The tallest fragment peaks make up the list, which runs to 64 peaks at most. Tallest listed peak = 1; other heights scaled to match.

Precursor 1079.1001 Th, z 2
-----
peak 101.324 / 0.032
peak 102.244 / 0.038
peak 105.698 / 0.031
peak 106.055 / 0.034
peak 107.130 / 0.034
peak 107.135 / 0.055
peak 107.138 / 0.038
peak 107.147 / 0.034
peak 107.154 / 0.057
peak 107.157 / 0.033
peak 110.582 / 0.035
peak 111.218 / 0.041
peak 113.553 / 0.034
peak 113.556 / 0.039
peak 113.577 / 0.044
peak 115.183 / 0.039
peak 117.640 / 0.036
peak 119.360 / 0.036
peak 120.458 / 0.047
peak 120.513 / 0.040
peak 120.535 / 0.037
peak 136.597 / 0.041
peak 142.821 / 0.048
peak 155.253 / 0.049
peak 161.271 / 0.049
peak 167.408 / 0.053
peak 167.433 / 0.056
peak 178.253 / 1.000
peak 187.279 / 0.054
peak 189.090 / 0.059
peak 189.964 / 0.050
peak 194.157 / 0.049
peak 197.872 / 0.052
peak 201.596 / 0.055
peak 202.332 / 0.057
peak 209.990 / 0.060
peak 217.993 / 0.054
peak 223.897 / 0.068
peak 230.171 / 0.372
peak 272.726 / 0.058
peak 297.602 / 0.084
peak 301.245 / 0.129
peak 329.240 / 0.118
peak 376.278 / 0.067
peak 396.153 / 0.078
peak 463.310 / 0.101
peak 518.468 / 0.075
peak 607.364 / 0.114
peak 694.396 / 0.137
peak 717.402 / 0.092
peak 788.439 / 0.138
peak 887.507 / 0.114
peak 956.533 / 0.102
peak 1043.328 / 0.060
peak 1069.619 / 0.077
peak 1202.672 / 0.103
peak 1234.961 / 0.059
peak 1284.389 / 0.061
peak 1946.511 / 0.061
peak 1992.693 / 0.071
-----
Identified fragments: y1 +K(tmt) 376.278, y2 +S 463.310, y4 +GS 607.364, y5 +S 694.396, y7 +YV 956.533, b1 +(tmt)-V 329.240, b5 717.402, b6 +A 788.439, b7 +V 887.507, b9-H2O 1069.619, a1 301.245, whole tag 230.171
Peptide candidates:
1. (tmt)-VTEGTAVSINYVSGSSK(tmt) (confidence 99%)
PTMs: a TMT 6/10/11-plex tag on the N-terminus and a TMT 6/10/11-plex tag on K17
Chemical formula: C88[13C]8H159N21[15N]2O32
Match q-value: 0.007
Taxon: Desulfitobacterium hafniense

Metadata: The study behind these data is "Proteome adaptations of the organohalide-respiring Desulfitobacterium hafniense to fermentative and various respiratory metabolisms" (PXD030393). This sample is of Desulfitobacterium hafniense DCB-2 origin. Experimental condition: strain: DCB-2; material: cells; extract: OFF-Gel peptide fraction; fraction: 06. Digestion was done with trypsin. The instrument was Orbitrap Fusion Lumos, and the fragmentation method was HCD.